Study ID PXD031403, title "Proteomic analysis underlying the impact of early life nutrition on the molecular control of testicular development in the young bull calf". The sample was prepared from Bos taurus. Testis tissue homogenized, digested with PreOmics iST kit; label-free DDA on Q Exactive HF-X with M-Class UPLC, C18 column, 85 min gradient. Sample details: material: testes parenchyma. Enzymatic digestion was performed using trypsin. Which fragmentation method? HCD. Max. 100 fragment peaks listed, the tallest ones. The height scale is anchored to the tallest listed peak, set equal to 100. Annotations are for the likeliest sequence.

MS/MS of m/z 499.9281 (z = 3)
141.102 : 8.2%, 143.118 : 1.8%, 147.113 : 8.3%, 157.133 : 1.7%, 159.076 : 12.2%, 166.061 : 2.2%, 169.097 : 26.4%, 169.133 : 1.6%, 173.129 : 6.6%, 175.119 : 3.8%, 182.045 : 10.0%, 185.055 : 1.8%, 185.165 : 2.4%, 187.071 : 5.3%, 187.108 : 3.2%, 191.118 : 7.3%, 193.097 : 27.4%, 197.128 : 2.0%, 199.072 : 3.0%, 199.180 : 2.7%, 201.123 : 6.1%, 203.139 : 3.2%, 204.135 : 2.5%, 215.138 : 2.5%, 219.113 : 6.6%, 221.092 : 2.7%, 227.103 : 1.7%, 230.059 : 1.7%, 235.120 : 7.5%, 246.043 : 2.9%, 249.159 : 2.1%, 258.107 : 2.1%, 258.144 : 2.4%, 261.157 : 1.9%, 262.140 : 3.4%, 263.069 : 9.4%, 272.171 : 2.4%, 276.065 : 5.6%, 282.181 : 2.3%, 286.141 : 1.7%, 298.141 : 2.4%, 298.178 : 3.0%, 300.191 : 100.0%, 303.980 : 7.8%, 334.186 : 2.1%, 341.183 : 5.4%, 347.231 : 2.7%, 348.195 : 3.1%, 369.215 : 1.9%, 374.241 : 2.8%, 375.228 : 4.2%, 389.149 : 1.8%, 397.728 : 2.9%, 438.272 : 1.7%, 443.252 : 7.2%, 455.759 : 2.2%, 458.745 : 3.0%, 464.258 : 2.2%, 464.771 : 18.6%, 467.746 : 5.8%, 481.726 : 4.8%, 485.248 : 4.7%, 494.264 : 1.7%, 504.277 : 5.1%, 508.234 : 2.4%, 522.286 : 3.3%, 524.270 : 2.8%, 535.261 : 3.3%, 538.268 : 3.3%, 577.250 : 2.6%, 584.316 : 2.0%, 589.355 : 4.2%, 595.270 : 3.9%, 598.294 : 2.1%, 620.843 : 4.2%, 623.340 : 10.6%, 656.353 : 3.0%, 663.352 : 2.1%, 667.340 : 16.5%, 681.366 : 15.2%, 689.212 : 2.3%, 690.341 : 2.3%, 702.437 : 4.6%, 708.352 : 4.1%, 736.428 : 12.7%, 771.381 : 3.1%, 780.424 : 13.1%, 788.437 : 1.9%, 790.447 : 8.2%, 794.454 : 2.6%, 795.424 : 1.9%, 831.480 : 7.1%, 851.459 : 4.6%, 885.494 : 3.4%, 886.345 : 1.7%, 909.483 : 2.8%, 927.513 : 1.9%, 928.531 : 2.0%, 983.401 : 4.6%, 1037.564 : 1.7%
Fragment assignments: 147.11 is y1, 790.45 is y7, 927.51 is y8, 464.26 is y8++, 620.84 is y11++, 656.35 is y12++, 187.07 is b2, 258.11 is b3, 258.14 is y2-NH3, 909.48 is y8-H2O, 667.34 is b13-H2O++, 159.08 is a2
Shortlist:
  DAADVVHPSFLAQK [fairly high, 90%]
Modified residues: none
Formula: C67H104N18O21
Monoisotopic mass: 1496.7623 Da
Precursor error: +0.1 ppm
Explained intensity: 12%
Backbone bonds with an ion: 5 of 13
Neutral mass: 1496.762 Da
Residues whose order the peaks leave open: D1-A2, D4-V6, P8-Q13